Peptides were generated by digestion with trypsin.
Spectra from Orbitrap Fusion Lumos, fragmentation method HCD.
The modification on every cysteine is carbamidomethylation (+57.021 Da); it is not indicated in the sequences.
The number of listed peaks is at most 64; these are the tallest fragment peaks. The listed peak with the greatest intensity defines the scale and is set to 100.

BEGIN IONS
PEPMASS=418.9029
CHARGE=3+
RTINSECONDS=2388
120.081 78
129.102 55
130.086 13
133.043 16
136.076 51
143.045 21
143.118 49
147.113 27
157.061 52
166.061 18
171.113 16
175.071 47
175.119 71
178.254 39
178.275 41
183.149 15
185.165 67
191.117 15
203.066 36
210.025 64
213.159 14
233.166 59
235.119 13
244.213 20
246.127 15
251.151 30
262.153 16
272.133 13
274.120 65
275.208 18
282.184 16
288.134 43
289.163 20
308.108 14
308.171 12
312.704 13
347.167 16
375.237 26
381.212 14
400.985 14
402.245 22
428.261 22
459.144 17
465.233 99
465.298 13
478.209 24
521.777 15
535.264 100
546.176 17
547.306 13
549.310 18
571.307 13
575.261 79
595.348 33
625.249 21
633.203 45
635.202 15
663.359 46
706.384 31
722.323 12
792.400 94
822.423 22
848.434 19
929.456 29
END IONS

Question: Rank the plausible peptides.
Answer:
* IVIHENFINR, probability 99%

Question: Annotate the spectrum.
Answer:
m/z 120.081: immonium F
m/z 175.119: y(1)
m/z 185.165: a(2)
m/z 213.159: b(2)
m/z 272.133: y(2)-NH3
m/z 289.163: y(2)
m/z 402.245: y(3)
m/z 465.233: y(7)(2+)
m/z 521.777: y(8)(2+)
m/z 549.310: y(4)
m/z 571.307: y(9)(2+)
m/z 663.359: y(5)
m/z 706.384: b(6)
m/z 792.400: y(6)
m/z 929.456: y(7)